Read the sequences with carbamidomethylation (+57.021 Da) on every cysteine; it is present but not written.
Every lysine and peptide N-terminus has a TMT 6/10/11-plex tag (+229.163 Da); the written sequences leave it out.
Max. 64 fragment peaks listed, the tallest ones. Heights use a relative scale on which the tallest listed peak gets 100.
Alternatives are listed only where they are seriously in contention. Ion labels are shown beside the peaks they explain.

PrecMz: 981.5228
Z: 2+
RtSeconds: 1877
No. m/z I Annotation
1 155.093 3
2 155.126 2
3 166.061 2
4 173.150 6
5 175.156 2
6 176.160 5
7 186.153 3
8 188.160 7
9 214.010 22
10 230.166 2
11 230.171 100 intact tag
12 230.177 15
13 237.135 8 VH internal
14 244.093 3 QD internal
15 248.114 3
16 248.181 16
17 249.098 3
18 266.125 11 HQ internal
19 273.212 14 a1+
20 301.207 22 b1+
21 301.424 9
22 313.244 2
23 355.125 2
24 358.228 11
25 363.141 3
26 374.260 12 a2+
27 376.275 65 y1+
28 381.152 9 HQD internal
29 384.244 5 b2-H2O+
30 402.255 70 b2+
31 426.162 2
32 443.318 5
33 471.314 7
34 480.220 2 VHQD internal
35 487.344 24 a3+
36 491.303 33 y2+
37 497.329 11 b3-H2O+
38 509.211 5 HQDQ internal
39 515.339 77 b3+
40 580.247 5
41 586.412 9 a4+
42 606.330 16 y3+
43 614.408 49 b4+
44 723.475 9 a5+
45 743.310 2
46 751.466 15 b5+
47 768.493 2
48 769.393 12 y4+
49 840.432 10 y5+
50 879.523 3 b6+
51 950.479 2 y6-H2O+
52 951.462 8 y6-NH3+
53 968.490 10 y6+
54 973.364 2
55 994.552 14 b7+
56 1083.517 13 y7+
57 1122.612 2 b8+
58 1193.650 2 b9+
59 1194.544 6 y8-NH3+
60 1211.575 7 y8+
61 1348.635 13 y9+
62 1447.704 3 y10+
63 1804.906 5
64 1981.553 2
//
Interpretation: ATIVHQDQAYDDK
Confidence in the match: 99%
Mods: only the fixed ones | Formula: C80[13C]8H138N20[15N]2O28 | Monoisotopic mass: 1961.0260 Da | Intensity explained: 82% | Cleavages seen: 12 of 12 | Taxon: Mus musculus | Precursor neutral mass: 1961.031 Da | Residues whose order the peaks leave open: none

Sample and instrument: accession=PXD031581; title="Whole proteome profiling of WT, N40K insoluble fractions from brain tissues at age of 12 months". Material from Mus musculus was analysed. The sample: run type: fraction series; material: hippocampus; time: 12 months of age; extract: RIPA-insoluble fraction (8 M urea, 2% SDS); tmt mix: wild type and N40K transgenic; fraction: 34. The proteins were cleaved with trypsin. The instrument was Q Exactive HF, and the fragmentation method was HCD.